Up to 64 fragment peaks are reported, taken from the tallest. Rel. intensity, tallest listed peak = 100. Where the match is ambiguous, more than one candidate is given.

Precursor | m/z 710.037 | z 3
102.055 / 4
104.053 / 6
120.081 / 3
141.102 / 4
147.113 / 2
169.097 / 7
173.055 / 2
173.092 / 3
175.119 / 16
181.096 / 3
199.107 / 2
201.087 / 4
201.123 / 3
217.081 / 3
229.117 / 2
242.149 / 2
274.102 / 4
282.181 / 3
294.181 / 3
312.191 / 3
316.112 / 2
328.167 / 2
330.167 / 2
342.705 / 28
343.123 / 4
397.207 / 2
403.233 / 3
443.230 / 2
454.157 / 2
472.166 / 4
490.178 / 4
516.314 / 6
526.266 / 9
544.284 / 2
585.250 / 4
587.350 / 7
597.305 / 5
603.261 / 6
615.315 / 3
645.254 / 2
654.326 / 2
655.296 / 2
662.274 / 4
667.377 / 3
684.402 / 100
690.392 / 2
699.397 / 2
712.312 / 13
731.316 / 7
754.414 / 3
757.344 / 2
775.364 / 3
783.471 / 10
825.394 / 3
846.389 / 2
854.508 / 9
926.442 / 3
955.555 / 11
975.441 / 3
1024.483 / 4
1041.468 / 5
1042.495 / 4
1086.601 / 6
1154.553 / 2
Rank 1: GDTSELQPTLMTAVPAILDR
Confidence: high
Calculated mass: 2127.0882 Da; Matched intensity: 79%; Bonds covered: 14 of 19; Precursor neutral mass: 2127.089 Da; Residues the ladder does not order: G1-D2, S4-E5, P8-L10, L18-D19
Fragment assignments:
y6: 684.402
y6++: 342.705
y1: 175.119
y9: 955.555
y7: 783.471
y8: 854.508
y5: 587.350
b7: 731.316
PA internal: 169.097
y4: 516.314
immonium M: 104.053
b6: 603.261
y10: 1086.601
b10: 1042.495
b5-H2O: 472.166
b5: 490.178
b10-H2O: 1024.483
b6-H2O: 585.250
b3: 274.102
b4-H2O: 343.123
immonium E: 102.055
PA-CO internal: 141.102
DT internal: 217.081
y14-H2O++: 754.414
PAI internal: 282.181
y3: 403.233
PT-H2O internal: 181.096
TA internal: 173.092
y5++: 294.181
PTLMTA internal: 615.315
PTL internal: 312.191
LD-CO internal: 201.123
y6-NH3: 667.377
LQ internal: 242.149
b2: 173.055
LD internal: 229.117
PT internal: 199.107
y13-H2O++: 690.392
PTLM internal: 443.230
y13++: 699.397
SEL internal: 330.167
Likely also present: QAFDEAIAELDTLGEESYK/3 at m/z 710.34, with y1 147.113, y3 397.207, y5 655.296, b6 662.274, y6 712.312, b7 775.364, y7 825.394, y8 926.442, b9 975.441, y9 1041.468, y10 1154.553

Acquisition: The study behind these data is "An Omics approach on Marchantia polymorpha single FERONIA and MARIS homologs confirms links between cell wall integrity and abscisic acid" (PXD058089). This sample is of Marchantia polymorpha origin. Conditions of this sample: run type: fraction series; material: thallus with rhizoids; pooled conditions: Tak-1, Tak-2, Mpfer-1, Mpmri-1; extract: strong cation exchange fractionation; fraction: SCX fraction 5. Proteolysis: trypsin. How were the spectra acquired? On Q Exactive Plus, using HCD.